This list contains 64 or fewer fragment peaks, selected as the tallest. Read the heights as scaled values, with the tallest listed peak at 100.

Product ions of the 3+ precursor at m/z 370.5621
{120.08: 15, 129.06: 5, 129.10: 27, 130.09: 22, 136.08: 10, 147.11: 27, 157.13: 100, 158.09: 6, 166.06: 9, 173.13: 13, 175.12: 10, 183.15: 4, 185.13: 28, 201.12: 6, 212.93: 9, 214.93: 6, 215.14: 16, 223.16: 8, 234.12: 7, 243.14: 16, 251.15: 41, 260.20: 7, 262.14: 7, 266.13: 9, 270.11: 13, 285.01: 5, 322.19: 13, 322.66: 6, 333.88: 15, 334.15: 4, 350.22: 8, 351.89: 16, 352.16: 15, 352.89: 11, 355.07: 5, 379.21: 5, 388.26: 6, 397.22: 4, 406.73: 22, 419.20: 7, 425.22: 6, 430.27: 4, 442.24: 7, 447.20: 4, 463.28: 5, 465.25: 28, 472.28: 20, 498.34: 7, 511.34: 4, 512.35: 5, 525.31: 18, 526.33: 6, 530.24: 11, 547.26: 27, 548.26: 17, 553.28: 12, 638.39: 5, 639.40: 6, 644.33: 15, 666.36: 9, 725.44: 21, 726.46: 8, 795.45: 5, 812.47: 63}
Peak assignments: a2 157.13, y7 812.47, b2 185.13, y1 147.11, y1-H2O 129.10, y7^2 406.73, y1-NH3 130.09, y6 725.44, b5 472.28, y4 525.31, y2 260.20, y3 388.26, internal SSLH 425.22, y5 638.39, y7-NH3 795.45, y8^2 463.28, internal LHQ 379.21
Rank 1: LAISSLHQIK
Confidence in the match: confident
Other candidates: -
Molecular formula: C50H88N14O14; Explained intensity: 44%; Backbone bonds with an ion: 8 of 9; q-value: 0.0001; Neutral mass: 1108.664 Da; Order taken from the database: L1-A2

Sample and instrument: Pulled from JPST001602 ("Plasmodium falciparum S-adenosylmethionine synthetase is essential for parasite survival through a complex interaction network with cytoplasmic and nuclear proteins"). Sample details: organism: Plasmodium falciparum; strain: NF54; extract: streptavidin pull-down of biotinylated proteins; method: nanoLC-MS/MS Orbitrap Exploris 480 DDA positive mode. The digesting enzyme was trypsin. Peptide fragmentation: HCD.